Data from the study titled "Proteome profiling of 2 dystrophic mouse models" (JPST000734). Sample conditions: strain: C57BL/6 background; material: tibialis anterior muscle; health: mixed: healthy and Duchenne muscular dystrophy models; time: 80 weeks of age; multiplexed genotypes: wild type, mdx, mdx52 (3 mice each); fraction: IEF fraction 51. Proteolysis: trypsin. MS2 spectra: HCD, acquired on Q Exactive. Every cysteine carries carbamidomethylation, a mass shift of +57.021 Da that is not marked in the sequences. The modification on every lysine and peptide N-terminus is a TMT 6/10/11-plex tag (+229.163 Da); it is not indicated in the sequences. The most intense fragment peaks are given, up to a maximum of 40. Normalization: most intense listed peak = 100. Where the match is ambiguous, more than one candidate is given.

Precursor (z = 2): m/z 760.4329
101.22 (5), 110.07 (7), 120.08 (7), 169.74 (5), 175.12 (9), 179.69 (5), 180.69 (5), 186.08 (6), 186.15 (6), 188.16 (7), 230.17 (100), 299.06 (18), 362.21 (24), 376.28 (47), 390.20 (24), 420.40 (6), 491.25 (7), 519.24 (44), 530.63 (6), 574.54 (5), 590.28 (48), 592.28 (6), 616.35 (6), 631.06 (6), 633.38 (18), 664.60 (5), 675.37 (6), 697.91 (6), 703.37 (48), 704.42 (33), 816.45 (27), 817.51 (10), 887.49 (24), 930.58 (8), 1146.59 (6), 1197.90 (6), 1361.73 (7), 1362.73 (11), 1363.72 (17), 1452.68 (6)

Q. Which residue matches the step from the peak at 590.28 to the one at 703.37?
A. The residue matching the gap of 113.09 is leucine or isoleucine (L/I), residue mass 113.08.

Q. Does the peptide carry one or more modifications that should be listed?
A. Nope.

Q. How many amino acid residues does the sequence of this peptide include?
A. It contains 9 residues.

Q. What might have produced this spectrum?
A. CEALLAQEK (99%)

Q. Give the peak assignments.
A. [(376.28, "y1"), (633.38, "y3"), (704.42, "y4"), (817.51, "y5"), (930.58, "y6"), (390.20, "b1"), (519.24, "b2"), (590.28, "b3"), (703.37, "b4"), (816.45, "b5"), (887.49, "b6"), (616.35, "y3-NH3"), (362.21, "a1"), (491.25, "a2"), (675.37, "a4"), (230.17, "tag ion")]

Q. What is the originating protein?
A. Pericentrin (Pcnt, P48725), residues 2370 to 2378.